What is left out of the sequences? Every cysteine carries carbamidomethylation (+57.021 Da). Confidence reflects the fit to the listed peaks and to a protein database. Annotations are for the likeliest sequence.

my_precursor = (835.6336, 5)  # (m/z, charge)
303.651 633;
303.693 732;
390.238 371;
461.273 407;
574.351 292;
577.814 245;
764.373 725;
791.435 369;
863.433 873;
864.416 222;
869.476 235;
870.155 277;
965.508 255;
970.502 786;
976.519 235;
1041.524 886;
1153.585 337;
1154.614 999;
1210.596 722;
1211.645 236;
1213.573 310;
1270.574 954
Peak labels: y10 = 1154.614, y9 = 1041.524, y8 = 970.502, b4 = 461.273, b3 = 390.238, y14++ = 791.435, b5 = 574.351, y10++ = 577.814, y21++ = 1211.645, y23+++ = 869.476
ID: YILAIESSCDETSVAILKNEDQLLSNIIASQVESHKR
Conf.: good, 90%
Monoisotopic mass: 4173.1264 Da
Mass error: +1.3 ppm
Explained intensity: 43%
Bonds covered: 9 of 36
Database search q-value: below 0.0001
Protein match: tRNA N6-adenosine threonylcarbamoyltransferase (tsaD, Q8DVT0)
Position in protein: 5-41
Organism: Streptococcus mutans
Neutral mass: 4173.132 Da

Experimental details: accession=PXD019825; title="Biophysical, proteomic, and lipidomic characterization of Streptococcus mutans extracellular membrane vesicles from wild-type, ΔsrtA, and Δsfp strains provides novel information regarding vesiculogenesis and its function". The sample was prepared from Streptococcus mutans serotype C. The sample: material: cytoplasmic membrane; medium: Terleckyj defined medium; genotype: wild type. The proteins underwent trypsin digestion. Measurements were performed with Q Exactive HF as the instrument.